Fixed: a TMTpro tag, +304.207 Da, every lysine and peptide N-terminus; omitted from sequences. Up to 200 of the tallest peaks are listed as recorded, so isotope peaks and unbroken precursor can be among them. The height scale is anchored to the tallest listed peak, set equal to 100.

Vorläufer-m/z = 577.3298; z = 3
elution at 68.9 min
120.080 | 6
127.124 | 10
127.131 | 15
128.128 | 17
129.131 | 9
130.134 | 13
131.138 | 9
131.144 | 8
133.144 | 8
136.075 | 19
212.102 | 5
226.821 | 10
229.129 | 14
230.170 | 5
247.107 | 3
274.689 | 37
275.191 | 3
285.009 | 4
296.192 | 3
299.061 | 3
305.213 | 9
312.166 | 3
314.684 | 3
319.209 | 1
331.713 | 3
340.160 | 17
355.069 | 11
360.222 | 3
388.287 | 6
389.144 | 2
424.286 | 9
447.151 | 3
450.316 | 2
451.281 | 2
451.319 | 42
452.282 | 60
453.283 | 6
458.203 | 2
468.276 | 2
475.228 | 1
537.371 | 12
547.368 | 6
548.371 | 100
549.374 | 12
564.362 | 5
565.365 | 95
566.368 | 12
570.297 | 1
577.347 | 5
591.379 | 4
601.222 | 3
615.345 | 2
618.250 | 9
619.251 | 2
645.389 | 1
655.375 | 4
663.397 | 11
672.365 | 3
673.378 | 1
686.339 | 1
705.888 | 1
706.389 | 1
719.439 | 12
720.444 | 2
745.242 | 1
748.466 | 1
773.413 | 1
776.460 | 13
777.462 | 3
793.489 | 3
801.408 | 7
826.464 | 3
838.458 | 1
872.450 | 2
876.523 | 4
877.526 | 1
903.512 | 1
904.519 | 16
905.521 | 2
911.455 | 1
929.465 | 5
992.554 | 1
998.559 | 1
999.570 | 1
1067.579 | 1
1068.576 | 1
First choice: FLPGGQYDPK
Estimated probability: 99%
Next best: nothing close
Modifications: only the fixed ones
Formula: C69[13C]14H126N14[15N]4O21
Calculated mass: 1728.9696 Da
Matched intensity: 81%
Cleavages seen: 8 of 9
Residues whose order the peaks leave open: P3-G4
Peak annotations:
120.080  imm(F)
127.124  reporter
127.131  reporter
128.128  reporter
129.131  reporter
130.134  reporter
131.138  reporter
131.144  reporter
133.144  reporter
136.075  imm(Y)
212.102  int PGG
274.689  y2^2+
275.191  y2^2+ 13C
305.213  whole tag
340.160  int PGGQ
424.286  a1
451.319  y1
452.282  b1
453.283  b1 13C
537.371  a2
548.371  y2
549.374  y2 13C
565.365  b2
566.368  b2 13C
618.250  int PGGQYD
619.251  int PGGQYD 13C
645.389  y3-H2O
663.397  y3
719.439  b4
720.444  b4 13C
748.466  a5
776.460  b5
777.462  b5 13C
826.464  y4
876.523  a6
877.526  a6 13C
904.519  b6
905.521  b6 13C
1067.579  b7
1068.576  b7 13C
Probably mixed in: YFGEAGFGM(ox)K (3+), giving b2 615.345, y3 655.375, b3 672.365, b4 801.408, b5 872.450, b6 929.465

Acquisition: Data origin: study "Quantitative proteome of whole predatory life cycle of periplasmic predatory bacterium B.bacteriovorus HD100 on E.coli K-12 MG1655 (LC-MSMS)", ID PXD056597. Source organism: Bdellovibrio bacteriovorus HD100. Experimental condition: strain: HD100 and K-12 MG1655; material: cell pellet; genotype: wild type; medium: Ca/HEPES buffer. Proteins were digested with trypsin. The instrument in this experiment was Orbitrap Fusion Lumos.